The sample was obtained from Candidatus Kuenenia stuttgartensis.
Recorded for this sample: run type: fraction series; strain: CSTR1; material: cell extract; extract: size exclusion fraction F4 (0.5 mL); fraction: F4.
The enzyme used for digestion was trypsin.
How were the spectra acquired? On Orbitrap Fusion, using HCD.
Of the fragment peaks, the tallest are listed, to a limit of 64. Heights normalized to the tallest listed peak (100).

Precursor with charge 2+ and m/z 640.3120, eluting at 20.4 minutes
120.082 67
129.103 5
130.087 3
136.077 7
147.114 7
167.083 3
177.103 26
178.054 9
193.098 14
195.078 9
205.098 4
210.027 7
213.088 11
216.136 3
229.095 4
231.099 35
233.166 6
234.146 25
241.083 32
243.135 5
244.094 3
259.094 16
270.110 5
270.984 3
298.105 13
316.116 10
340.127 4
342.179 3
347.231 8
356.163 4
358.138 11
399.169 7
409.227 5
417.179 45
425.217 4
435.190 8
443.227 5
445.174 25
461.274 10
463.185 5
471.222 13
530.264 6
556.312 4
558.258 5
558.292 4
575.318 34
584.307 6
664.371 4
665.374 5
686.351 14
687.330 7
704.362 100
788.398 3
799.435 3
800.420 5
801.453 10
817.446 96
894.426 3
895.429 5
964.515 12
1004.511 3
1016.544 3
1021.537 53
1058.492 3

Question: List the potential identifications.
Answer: EEGFIENNISK
Confidence: firm

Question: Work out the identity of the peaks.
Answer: y1 147.11 | y2 234.15 | y3 347.23 | y4 461.27 | y5 575.32 | y6 704.36 | y7 817.45 | y7(2+) 409.23 | y8 964.52 | y9 1021.54 | b2 259.09 | b3 316.12 | b4 463.19 | y1-18 129.10 | y1-17 130.09 | y2-18 216.14 | y5-17 558.29 | y6-18 686.35 | y6-17 687.33 | y7-18 799.44 | y7-17 800.42 | y9-17 1004.51 | b2-18 241.08 | b3-18 298.11 | b4-18 445.17 | b5-18 558.26 | a2 231.10 | a4 435.19 | internal GF-28 177.10 | internal GF 205.10 | internal NN 229.10 | internal IE 243.14 | internal EN 244.09 | internal ENN-18 340.13 | internal NNI 342.18 | internal ENN 358.14 | internal IENN 471.22 | immonium F 120.08

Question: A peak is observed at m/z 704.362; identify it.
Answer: You are looking at y6 at m/z 704.362, which corresponds to the last 6 residues (ENNISK), charge 1+.

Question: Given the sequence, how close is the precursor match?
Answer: Error +0.2 ppm vs. calculated m/z 640.3119.